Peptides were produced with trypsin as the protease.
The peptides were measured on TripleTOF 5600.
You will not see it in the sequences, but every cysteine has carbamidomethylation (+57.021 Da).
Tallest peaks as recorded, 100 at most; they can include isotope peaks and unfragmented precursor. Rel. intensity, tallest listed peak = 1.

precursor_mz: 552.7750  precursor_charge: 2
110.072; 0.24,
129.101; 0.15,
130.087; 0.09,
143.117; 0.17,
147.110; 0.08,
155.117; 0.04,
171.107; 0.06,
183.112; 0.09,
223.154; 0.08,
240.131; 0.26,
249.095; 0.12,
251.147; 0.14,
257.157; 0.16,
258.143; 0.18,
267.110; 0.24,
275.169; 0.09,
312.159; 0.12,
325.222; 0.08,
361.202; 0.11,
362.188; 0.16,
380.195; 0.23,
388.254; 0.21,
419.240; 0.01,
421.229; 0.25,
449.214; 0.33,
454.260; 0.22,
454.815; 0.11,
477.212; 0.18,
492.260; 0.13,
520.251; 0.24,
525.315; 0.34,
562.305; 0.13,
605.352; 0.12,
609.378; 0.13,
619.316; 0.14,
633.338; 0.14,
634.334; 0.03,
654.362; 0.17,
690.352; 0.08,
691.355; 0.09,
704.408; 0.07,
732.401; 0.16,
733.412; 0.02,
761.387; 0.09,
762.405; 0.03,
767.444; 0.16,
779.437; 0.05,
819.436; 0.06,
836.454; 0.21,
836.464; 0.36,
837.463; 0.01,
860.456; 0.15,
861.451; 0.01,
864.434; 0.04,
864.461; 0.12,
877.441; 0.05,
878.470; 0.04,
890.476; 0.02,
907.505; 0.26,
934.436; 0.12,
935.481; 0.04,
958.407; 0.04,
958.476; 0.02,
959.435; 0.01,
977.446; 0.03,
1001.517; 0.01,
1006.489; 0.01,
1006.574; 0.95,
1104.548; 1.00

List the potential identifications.
VAS(ph)LEHLQK (firm)

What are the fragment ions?
precursor at 1104.55, y7-H3PO4 at 836.46, y4 at 525.32, b3-H3PO4 at 240.13, y8-H3PO4 at 907.51, immonium H at 110.07, internal-LEH at 380.20, y8-H3PO4^2 at 454.26, y3 at 388.25, y2-NH3 at 258.14, y5 at 654.36, a2 at 143.12, y6 at 767.44, b7-H3PO4 at 732.40, b8-H3PO4 at 860.46, y1-H2O at 129.10, b6-H3PO4 at 619.32, y7 at 934.44, y1-NH3 at 130.09, y2 at 275.17, y1 at 147.11, y7-H3PO4+i at 837.46

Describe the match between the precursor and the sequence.
The calculated value is m/z 552.7761, and the resulting error is -2.0 ppm.